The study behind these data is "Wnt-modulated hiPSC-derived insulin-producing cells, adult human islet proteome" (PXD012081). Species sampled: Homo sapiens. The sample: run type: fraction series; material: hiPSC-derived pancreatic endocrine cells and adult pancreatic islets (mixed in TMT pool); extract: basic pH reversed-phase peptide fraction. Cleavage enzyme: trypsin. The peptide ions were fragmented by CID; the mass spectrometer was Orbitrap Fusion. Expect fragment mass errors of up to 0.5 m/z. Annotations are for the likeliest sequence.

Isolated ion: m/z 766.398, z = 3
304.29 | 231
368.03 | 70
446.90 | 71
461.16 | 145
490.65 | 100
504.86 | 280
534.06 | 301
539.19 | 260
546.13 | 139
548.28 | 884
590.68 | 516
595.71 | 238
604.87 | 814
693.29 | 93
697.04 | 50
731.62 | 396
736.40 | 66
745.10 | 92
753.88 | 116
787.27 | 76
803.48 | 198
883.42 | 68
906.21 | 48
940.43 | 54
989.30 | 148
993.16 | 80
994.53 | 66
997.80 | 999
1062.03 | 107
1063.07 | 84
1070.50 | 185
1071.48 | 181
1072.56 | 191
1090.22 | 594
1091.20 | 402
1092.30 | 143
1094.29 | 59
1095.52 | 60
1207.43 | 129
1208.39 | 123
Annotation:
693.29: y_5
906.21: y_7 +NV
993.16: y_8 +S
1090.22: y_9 +P
546.13: y_9++
368.03: b_2++ +[TMT6plex]-K[TMT6plex]F
461.16: b_3++ +W
1094.29: b_5 +SS
548.28: b_5++
1207.43: b_6 +L
753.88: b_9++ +PSN
883.42: b_11++ +VC[Carbamidomethyl]
940.43: b_12++ +N
997.80: b_13++ +D
1062.03: b_14++ +E
989.30: b_4-H2O or b_13-NH3++
1091.20: y_9 iso1
1208.39: b_6 iso1
Best hit: [TMT6plex]-K[TMT6plex]FWSSLPSNVC[Carbamidomethyl]NDER (confidence 0.99)
Elemental formula: C95[13C]8H159N25[15N]2O30S
Calculated monoisotopic mass: 2296.1676 Da
Intensity explained: 48%
Protein match: Glypican-4 (GPC4, O75487)
Species: Homo sapiens
Residues whose order the peaks leave open: K1-F2